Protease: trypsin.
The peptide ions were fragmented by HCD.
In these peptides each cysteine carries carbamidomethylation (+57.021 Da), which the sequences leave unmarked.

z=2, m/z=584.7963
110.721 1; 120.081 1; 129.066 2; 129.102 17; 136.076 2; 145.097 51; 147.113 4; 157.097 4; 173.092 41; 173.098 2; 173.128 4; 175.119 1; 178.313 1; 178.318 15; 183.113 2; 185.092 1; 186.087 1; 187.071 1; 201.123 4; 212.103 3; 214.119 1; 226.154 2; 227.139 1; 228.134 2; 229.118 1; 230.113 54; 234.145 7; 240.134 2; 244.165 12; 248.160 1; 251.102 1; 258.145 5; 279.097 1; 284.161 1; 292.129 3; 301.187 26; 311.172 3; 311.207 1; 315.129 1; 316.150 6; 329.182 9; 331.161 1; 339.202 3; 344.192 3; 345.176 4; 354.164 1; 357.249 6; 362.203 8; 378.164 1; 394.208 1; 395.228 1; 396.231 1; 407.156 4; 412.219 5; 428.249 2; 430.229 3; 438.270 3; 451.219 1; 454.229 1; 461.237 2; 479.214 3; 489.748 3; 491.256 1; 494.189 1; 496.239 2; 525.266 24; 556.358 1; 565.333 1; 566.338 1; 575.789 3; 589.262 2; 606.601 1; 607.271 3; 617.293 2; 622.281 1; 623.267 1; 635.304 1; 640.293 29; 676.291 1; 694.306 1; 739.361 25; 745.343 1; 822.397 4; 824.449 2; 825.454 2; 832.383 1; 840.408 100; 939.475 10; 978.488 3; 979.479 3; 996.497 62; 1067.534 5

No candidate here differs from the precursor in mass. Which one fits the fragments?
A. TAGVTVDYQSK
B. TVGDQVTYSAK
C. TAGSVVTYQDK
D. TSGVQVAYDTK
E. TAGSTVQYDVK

(A)
Matched b and y fragment ions: 14 for A, 4 for B, 6 for C, 4 for D and 6 for E.

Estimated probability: 99%
Interpreted peaks: 840.408 = y7; 996.497 = y9; 230.113 = b3; 145.097 = a2; 173.092 = b2; 640.293 = y5; 301.187 = a4; 739.361 = y6; 525.266 = y4; 129.102 = y1-H2O; 939.475 = y8; 329.182 = b4; 362.203 = y3; 234.145 = y2; 316.150 = internal-TVD; 412.219 = b5-H2O; 258.145 = internal-GVT; 1067.534 = y10; 201.123 = internal-VT; 345.176 = y3-NH3; 822.397 = y7-H2O; 173.128 = internal-VT-CO; 157.097 = internal-GV; 147.113 = y1; 407.156 = internal-DYQ; 978.488 = y9-H2O; 344.192 = y3-H2O; 489.748 = y9-H2O++; 575.789 = precursor-H2O++; 311.172 = b4-H2O; 292.129 = internal-YQ; 979.479 = y9-NH3; 430.229 = b5; 479.214 = internal-TVDY; 212.103 = b3-H2O; 183.113 = internal-VT-H2O; 240.134 = internal-GVT-H2O; 461.237 = y8-H2O++; 228.134 = internal-AGV; 136.076 = imm. Y; 129.066 = internal-AG; 623.267 = y5-NH3; 251.102 = internal-DY-CO; 279.097 = internal-DY; 494.189 = internal-DYQS; 622.281 = y5-H2O; 378.164 = internal-VDY